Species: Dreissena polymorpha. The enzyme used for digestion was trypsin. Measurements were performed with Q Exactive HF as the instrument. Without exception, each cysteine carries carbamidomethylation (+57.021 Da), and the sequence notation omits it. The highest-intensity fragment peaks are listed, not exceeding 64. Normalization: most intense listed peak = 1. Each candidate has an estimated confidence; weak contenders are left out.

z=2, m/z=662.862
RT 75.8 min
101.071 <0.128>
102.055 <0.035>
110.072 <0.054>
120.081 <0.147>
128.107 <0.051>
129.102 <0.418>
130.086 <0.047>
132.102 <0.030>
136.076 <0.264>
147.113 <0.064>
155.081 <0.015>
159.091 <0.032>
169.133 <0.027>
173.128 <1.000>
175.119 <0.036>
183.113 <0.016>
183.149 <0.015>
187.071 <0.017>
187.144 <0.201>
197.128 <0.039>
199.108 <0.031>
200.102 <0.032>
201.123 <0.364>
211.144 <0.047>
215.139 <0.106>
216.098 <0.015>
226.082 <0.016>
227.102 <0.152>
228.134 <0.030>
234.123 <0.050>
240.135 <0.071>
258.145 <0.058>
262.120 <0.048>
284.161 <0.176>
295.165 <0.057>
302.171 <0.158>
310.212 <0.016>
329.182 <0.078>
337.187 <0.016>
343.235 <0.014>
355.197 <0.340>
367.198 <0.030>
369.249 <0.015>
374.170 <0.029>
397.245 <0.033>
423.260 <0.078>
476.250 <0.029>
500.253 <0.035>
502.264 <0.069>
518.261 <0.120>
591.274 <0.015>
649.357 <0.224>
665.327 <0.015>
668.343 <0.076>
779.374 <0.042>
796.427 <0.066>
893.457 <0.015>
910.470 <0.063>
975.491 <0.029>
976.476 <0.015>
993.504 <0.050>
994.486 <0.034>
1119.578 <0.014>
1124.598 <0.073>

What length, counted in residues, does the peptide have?
It has 11 residues.

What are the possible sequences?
{"TVTINFPEKYL": "99%"}

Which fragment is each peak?
132.102 y1, 295.165 y2, 423.260 y3, 649.357 y5, 796.427 y6, 910.470 y7, 1124.598 y9, 201.123 b2, 302.171 b3, 183.113 b2-H2O, 284.161 b3-H2O, 397.245 b4-H2O, 173.128 a2, 187.144 internal TI-CO, 197.128 internal TI-H2O, 199.108 internal PE-CO, 215.139 internal TI, 227.102 internal PE, 228.134 internal IN, 234.123 internal NF-CO, 240.135 internal EK-H2O, 258.145 internal EK, 262.120 internal NF, 329.182 internal TIN, 337.187 internal PEK-H2O, 355.197 internal PEK, 374.170 internal FPE, 476.250 internal TINF, 502.264 internal FPEK, 518.261 internal PEKY, 102.055 imm. E, 120.081 imm. F, 136.076 imm. Y

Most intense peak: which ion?
The ion observed at m/z 173.128 is a2. It represents the first 2 residues (TV), charge 1+, minus CO.

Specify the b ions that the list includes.
b2 and b3.

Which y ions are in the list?
y1, y2, y3, y5, y6, y7 and y9.

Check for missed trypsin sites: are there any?
The missed-cleavage count is 1, with no cut after K9.